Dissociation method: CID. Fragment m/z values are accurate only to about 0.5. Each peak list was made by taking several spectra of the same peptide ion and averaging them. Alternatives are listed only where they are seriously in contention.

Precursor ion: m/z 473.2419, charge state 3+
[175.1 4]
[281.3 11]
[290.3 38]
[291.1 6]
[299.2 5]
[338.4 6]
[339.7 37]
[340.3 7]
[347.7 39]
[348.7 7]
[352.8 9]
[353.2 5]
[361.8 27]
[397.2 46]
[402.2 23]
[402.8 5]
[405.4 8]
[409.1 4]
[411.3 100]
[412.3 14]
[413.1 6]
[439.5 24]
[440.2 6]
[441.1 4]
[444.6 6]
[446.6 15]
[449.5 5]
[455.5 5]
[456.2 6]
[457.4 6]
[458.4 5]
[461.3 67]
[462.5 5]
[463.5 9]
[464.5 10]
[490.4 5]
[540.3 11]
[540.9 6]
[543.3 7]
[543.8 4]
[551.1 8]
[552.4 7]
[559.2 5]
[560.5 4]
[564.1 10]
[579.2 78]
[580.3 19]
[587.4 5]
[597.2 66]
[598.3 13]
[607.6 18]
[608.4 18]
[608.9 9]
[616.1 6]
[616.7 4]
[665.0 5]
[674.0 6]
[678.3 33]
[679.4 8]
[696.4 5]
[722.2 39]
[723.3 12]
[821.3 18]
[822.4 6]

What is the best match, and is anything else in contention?
ADKFPYVGTTYR
Estimated probability: 0.99

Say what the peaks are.
411.3,b7^2+ or y10^3+
597.2,y5
722.2,b6
361.8,b6^2+
439.5,b8^2+
402.2,b7-18^2+
821.3,b7
598.3,y5 M+1
723.3,b6 M+1
540.3,y4
352.8,b6-18^2+
552.4,y9^2+
822.4,b7 M+1
674.0,y11^2+
559.2,b5
696.4,y6
490.4,b9^2+
175.1,y1